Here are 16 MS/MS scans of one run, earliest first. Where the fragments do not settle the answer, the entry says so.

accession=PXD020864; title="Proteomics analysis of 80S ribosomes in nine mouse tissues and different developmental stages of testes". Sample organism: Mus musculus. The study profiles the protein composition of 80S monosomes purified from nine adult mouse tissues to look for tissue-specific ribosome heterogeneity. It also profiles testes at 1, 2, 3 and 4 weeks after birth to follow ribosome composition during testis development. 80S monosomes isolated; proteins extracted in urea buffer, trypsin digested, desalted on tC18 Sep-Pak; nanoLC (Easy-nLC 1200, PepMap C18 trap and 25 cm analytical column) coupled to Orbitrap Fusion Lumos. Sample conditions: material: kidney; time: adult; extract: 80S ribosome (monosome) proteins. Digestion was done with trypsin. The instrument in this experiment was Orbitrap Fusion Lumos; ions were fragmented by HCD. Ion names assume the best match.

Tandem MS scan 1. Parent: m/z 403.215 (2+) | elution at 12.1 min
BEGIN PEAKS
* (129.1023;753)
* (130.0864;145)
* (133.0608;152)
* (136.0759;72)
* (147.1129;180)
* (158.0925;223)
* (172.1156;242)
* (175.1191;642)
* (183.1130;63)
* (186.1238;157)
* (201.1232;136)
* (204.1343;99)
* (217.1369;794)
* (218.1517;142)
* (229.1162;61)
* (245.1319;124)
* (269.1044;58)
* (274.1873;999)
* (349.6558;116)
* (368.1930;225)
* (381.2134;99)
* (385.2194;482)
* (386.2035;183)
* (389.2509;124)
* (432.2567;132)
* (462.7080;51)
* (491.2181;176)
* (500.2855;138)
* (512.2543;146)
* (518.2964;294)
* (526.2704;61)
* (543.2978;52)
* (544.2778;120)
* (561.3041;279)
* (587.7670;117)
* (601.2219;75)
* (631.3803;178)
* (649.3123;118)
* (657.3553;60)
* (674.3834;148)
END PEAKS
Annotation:
y1	147.1129
y2	204.1343
y4	432.2567
y5	561.3041
y6	674.3834
b2	245.1319
y1-18	129.1023
y1-17	130.0864
y2-18	186.1238
y5-17	544.2778
y6-17	657.3553
a2	217.1369
Putative peptide: MLEGK(carb)GK (prob. 0.60); else (carb)-MLEGKGK (prob. 0.25)
These differ only in where the modification sits.
Observed mass: 804.415 Da

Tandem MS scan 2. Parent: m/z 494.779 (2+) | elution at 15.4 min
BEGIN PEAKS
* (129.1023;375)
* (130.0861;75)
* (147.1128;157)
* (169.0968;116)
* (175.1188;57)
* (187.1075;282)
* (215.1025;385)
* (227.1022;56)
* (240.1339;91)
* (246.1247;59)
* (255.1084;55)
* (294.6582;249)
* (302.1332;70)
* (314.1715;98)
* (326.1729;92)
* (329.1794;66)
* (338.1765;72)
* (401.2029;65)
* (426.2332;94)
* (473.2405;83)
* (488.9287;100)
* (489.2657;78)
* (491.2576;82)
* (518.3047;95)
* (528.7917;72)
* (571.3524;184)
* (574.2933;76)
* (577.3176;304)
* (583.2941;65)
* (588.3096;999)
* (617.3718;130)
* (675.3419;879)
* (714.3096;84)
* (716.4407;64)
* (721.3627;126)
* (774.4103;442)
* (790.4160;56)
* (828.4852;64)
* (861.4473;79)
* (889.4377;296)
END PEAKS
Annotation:
y1	175.1188
y5	518.3047
y6	617.3718
y7	716.4407
b3-18	255.1084
Putative peptide: (carb)-GATVVTGGKR (prob. 0.35)
Observed mass: 987.543 Da

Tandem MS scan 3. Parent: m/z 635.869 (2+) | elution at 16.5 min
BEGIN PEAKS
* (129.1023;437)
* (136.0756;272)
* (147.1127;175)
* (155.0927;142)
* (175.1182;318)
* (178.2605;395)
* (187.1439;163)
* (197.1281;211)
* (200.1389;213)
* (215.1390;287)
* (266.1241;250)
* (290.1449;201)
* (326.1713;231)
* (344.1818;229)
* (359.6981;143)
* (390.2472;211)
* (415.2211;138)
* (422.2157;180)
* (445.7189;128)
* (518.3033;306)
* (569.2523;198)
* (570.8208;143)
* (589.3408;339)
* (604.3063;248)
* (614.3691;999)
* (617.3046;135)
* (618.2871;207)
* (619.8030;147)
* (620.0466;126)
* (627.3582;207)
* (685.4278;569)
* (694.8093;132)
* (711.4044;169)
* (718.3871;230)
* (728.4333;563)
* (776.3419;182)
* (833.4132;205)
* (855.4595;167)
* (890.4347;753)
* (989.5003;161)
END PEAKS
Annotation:
y1	147.1127
y6	728.4333
b2	215.1390
b3	344.1818
b4	415.2211
y1-18	129.1023
y6-17	711.4044
y10-17^2	570.8208
b2-18	197.1281
b3-18	326.1713
a2	187.1439
p-17^2	627.3582
Putative peptide: LTEAKPVDK(carb)VK (prob. 0.70); else LTEAK(carb)PVDKVK (prob. 0.15)
These differ only in where the modification sits.
Observed mass: 1269.723 Da

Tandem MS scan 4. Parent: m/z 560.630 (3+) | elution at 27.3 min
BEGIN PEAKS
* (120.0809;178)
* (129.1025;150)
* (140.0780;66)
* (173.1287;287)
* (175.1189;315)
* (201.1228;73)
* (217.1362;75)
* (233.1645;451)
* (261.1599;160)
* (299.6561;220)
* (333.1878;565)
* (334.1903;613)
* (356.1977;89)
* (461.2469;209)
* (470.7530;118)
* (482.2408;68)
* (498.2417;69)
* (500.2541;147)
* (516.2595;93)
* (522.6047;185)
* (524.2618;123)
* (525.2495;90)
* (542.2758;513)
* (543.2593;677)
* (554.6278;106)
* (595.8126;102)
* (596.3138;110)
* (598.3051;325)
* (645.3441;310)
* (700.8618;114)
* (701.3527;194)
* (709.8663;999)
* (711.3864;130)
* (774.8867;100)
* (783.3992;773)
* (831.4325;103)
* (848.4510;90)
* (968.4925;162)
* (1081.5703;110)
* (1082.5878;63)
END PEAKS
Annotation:
y1	175.1189
y3	333.1878
y4	461.2469
y5	598.3051
y5^2	299.6561
y6	711.3864
y6^2	356.1977
y7	848.4510
y8^2	482.2408
y10^2	595.8126
y11^2	645.3441
y12^2	709.8663
y13^2	783.3992
y13^3	522.6047
b2	261.1599
b7	831.4325
b8	968.4925
b9	1081.5703
y12-18^2	700.8618
y12-17^2	701.3527
y13-17^2	774.8867
a2	233.1645
imm F	120.0809
y10^2 M+1	596.3138
Putative peptide: LFEVARDHLHQTGR as its M+1 isotope (prob. 0.99)
Modified residues: none; Calculated mass: 1677.8699 Da; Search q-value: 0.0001; Observed mass: 1678.868 Da (M+1 peak)

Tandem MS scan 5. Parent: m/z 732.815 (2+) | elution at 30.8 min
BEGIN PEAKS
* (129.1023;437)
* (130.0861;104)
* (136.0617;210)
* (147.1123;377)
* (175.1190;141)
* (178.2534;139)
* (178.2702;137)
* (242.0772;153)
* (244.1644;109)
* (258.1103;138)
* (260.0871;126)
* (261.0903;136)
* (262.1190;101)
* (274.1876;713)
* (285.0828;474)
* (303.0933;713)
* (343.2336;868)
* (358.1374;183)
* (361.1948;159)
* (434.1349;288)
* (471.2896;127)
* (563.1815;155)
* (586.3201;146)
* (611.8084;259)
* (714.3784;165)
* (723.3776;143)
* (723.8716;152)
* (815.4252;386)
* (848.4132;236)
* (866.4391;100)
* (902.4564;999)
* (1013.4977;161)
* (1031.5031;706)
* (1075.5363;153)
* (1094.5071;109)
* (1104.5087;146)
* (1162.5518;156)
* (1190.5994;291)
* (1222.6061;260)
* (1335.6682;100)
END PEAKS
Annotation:
y1	147.1123
y3	343.2336
y4	471.2896
y5	586.3201
y6	714.3784
y7	815.4252
y8	902.4564
y9	1031.5031
y10	1162.5518
b3	303.0933
b4	434.1349
b5	563.1815
y1-18	129.1023
y1-17	130.0861
y9-18	1013.4977
b3-18	285.0828
ME internal	261.0903
Putative peptide: (carb)-GSDMESTQDQPVK (prob. 0.90)
Modified residues: carbamylation on the N-terminus; Calculated mass: 1463.6198 Da; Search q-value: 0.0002; Observed mass: 1463.615 Da

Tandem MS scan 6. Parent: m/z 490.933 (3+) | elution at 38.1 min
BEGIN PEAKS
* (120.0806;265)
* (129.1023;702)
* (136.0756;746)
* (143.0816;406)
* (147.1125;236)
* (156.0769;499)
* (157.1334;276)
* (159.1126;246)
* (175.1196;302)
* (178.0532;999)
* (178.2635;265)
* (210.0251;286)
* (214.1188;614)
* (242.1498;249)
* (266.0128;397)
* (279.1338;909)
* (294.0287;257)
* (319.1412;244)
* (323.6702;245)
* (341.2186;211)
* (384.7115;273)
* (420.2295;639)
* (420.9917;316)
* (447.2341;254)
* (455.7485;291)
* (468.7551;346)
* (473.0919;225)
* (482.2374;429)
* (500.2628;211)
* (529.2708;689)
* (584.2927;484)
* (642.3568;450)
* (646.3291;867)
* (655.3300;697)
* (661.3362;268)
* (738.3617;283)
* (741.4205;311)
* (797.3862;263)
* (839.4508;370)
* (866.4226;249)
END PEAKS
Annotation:
y1	156.0769
y2	319.1412
y3	447.2341
y4	584.2927
y5	655.3300
y6^2	384.7115
y7	839.4508
y7^2	420.2295
AHKY internal	500.2628
imm Y	136.0756
Putative peptide: VMAGVATALAHKYH as its M+2 isotope (prob. 0.99)
Modified residues: none; Calculated mass: 1467.7657 Da; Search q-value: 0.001; Observed mass: 1469.777 Da (M+2 peak)

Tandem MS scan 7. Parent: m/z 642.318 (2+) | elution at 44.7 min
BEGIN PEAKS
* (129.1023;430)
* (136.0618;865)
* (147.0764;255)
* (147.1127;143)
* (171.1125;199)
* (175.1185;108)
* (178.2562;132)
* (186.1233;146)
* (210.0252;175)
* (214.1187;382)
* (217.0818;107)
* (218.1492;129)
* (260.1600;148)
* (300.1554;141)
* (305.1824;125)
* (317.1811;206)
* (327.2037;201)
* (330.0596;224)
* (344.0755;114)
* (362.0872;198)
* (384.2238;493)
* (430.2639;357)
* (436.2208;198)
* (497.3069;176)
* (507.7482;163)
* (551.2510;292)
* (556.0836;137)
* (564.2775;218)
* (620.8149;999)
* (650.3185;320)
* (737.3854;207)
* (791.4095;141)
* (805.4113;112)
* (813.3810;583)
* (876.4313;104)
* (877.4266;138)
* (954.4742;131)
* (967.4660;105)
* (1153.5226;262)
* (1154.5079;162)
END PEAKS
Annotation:
y1	147.1127
y2	218.1492
y3	305.1824
y4	436.2208
y5	551.2510
y6	650.3185
y7	813.3810
b2	171.1125
b3	300.1554
y1-18	129.1023
y10-17	1153.5226
Putative peptide: IGEK(carb)YVDMSAK (prob. 0.80); else (carb)-IGEKYVDMSAK (prob. 0.05)
These differ only in where the modification sits.
Observed mass: 1282.621 Da

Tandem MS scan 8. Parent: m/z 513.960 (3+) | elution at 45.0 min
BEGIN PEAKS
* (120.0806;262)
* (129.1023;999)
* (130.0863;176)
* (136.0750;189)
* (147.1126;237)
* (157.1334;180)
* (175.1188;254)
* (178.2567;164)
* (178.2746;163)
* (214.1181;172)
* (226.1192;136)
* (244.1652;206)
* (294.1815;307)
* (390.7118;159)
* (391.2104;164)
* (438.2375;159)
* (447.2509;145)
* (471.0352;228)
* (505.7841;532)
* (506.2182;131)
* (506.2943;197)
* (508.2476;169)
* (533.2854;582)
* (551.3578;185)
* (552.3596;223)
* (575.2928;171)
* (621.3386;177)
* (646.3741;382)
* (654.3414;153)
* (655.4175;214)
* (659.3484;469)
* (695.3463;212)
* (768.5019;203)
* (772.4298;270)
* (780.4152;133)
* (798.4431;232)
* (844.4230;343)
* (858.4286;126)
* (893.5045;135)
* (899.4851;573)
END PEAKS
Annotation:
y1	175.1188
y5	533.2854
y6	646.3741
b7	780.4152
b7^2	390.7118
b8	893.5045
b8^2	447.2509
b7^2 M+1	391.2104
Putative peptide: KLMHQAALLGGMIR as its M+1 isotope (prob. 0.85)
Modified residues: none; Calculated mass: 1537.8585 Da; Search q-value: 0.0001; Observed mass: 1538.858 Da (M+1 peak)

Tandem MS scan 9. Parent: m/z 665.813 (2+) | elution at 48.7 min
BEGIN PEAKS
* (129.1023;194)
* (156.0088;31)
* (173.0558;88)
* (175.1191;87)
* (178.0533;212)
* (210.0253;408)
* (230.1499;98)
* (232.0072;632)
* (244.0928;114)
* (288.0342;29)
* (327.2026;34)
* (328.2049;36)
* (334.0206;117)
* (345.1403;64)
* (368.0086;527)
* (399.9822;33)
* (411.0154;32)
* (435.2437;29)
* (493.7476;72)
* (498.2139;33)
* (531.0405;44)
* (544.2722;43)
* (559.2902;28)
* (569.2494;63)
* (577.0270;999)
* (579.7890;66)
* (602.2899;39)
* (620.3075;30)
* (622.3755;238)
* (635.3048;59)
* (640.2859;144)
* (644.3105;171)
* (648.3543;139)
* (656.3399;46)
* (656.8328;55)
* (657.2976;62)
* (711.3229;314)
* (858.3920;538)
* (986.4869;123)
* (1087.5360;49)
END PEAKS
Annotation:
y1	175.1191
y3	498.2139
y4	569.2494
y5	640.2859
y6	711.3229
y7	858.3920
y8	986.4869
y8^2	493.7476
y9	1087.5360
y9^2	544.2722
y10^2	579.7890
b1	173.0558
b2	244.0928
b3	345.1403
b5	620.3075
b5-18	602.2899
p-17^2	657.2976
Putative peptide: (carb)-EATKFAAAYC(cam)R (prob. 0.85)
Modified residues: carbamylation on the N-terminus and carbamidomethylation on C10; Calculated mass: 1329.6136 Da; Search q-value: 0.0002; Observed mass: 1329.611 Da

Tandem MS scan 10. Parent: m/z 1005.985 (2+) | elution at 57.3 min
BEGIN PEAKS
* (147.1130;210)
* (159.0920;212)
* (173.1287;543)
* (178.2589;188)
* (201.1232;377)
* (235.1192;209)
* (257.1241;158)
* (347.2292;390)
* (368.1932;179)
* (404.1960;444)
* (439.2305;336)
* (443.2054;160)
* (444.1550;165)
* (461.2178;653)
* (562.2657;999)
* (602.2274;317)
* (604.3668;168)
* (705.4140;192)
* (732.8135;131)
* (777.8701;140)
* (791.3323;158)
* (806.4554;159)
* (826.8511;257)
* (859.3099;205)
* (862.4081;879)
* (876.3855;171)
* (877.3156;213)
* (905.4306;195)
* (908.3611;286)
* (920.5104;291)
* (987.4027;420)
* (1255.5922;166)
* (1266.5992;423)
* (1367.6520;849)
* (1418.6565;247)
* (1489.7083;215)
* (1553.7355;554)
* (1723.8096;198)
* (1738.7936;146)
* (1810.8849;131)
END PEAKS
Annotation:
y1	147.1130
y12	1255.5922
y13	1418.6565
y14	1489.7083
y16	1723.8096
y16^2	862.4081
b15^2	791.3323
b16^2	826.8511
b17^2	876.3855
HAYA internal	443.2054
Putative peptide: STVPHAYATADC(cam)DLGAVLK plus a sodium ion in place of a proton (+21.982 Da), site not determined (prob. 0.40)
Observed mass: 2009.955 Da

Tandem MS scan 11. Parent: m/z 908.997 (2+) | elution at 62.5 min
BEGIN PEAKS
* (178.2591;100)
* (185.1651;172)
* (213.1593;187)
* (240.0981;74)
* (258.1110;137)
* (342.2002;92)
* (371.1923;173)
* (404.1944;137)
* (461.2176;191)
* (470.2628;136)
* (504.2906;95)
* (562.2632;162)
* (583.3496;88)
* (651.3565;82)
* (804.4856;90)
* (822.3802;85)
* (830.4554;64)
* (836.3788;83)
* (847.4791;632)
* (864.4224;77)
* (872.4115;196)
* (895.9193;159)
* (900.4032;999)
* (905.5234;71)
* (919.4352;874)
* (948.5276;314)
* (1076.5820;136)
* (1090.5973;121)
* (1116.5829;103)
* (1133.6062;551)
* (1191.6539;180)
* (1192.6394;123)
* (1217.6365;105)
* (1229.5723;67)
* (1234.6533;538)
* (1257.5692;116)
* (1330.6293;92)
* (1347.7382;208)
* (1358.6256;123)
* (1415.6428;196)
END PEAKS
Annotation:
y4	504.2906
y5	651.3565
y7	847.4791
y8	948.5276
y9	1076.5820
y10	1133.6062
y11	1234.6533
y12	1347.7382
b2	213.1593
b3	342.2002
b4	470.2628
b5	583.3496
y7-17	830.4554
y10-17	1116.5829
y11-17	1217.6365
a2	185.1651
EQ-18 internal	240.0981
EQ internal	258.1110
LEQ internal	371.1923
Putative peptide: VLEQLTGQTPVFSK(carb)AR (prob. 0.90)
Modified residues: carbamylation on K14; Calculated mass: 1815.9843 Da; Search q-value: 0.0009; Observed mass: 1815.979 Da

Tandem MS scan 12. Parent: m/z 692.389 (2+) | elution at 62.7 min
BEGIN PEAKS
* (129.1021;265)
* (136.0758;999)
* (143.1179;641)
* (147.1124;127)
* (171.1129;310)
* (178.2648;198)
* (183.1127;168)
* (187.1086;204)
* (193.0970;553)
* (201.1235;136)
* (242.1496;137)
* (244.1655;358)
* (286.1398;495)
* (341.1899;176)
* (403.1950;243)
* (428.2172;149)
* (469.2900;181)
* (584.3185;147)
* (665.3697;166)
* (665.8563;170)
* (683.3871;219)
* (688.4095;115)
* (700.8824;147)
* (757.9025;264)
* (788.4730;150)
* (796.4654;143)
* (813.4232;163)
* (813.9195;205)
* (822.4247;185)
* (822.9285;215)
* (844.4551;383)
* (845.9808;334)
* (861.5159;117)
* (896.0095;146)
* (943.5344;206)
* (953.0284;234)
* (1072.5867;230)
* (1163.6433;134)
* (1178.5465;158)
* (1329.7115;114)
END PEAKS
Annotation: no ion series assigned
Putative peptide: no reliable match
Observed mass: 1382.763 Da

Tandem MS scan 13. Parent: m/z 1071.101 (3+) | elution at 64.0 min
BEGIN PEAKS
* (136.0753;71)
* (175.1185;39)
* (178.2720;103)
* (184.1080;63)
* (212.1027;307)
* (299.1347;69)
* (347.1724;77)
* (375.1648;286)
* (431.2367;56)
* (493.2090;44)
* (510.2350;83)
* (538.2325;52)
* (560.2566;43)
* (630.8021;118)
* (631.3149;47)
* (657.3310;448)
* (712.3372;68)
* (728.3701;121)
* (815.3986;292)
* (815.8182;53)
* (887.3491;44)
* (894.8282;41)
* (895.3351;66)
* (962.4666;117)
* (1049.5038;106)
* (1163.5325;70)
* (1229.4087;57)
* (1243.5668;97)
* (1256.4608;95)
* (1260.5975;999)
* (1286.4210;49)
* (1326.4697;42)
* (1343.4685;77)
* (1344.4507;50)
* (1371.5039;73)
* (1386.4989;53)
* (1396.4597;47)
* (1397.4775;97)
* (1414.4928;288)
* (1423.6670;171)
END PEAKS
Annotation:
y1	175.1185
y3	431.2367
y5	657.3310
y6	728.3701
y7	815.3986
y8	962.4666
y9	1049.5038
y10	1163.5325
y11	1260.5975
y11^2	630.8021
y12	1423.6670
y12^2	712.3372
b10	1229.4087
b11	1286.4210
b12	1343.4685
b13	1414.4928
b16^2	894.8282
y11-17	1243.5668
b13-17	1397.4775
a13	1386.4989
PN-28 internal	184.1080
PN internal	212.1027
PNS internal	299.1347
PNY internal	375.1648
PNYY internal	538.2325
imm Y	136.0753
b16^2 M+1	895.3351
Putative peptide: (carb)-DGPMC(cam)MHDNQGGAPNYYPNSFSAPEQQR (prob. 0.50)
Observed mass: 3210.281 Da

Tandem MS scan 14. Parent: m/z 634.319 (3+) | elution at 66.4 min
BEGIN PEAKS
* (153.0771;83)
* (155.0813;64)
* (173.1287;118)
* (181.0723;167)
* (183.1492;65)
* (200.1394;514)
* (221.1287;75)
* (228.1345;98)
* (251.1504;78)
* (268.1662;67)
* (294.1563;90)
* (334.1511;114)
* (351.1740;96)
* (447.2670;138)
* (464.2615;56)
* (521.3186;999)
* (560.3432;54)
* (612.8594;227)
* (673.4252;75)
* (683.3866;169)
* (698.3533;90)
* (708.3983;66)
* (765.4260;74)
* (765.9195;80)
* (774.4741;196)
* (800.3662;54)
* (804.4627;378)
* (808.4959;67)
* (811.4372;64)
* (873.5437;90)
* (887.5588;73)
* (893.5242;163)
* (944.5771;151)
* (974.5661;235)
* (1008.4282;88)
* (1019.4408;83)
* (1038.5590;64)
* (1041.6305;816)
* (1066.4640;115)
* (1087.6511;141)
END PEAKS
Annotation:
y5	683.3866
y7	893.5242
y7^2	447.2670
y12^2	708.3983
y13^2	765.4260
b9	1008.4282
Putative peptide: C(pyrocam)EVNGEKAHPLFTFLR (prob. 0.40)
Observed mass: 1899.935 Da

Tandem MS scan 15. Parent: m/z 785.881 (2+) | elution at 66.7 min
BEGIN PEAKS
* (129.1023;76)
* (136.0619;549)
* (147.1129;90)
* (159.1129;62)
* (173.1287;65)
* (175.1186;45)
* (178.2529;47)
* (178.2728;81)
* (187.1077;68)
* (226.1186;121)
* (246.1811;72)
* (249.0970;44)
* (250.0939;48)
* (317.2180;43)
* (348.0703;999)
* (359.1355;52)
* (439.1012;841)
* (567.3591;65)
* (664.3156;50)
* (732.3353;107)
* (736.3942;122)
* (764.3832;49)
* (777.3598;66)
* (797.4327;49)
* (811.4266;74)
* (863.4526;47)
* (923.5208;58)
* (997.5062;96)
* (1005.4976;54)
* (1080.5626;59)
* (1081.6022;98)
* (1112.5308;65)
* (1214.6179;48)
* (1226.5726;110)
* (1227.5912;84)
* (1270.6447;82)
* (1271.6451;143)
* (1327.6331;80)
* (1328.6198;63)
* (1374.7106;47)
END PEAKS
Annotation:
y1	147.1129
y2	246.1811
y3	317.2180
y5	567.3591
y7	811.4266
y8	997.5062
y9	1112.5308
y10	1226.5726
y11	1327.6331
y11^2	664.3156
y1-18	129.1023
b2-18	226.1186
p-17^2	777.3598
Putative peptide: (carb)-SLTNDWEDHLAVK (prob. 0.85)
Modified residues: carbamylation on the N-terminus; Calculated mass: 1569.7423 Da; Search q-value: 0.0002; Observed mass: 1569.747 Da

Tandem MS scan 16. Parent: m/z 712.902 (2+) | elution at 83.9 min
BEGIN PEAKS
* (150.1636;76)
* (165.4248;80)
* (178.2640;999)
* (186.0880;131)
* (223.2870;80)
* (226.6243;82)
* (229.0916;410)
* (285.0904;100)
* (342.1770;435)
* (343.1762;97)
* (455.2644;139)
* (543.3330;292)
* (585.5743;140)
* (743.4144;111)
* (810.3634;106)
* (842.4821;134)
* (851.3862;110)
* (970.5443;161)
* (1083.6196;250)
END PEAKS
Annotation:
y4	543.3330
y6	743.4144
y7	842.4821
y8	970.5443
y9	1083.6196
b2	229.0916
b3	342.1770
b4	455.2644
Putative peptide: (carb)-GQIIQVEAPWIK (prob. 0.85)
Modified residues: carbamylation on the N-terminus; Calculated mass: 1423.7823 Da; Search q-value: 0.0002; Observed mass: 1423.789 Da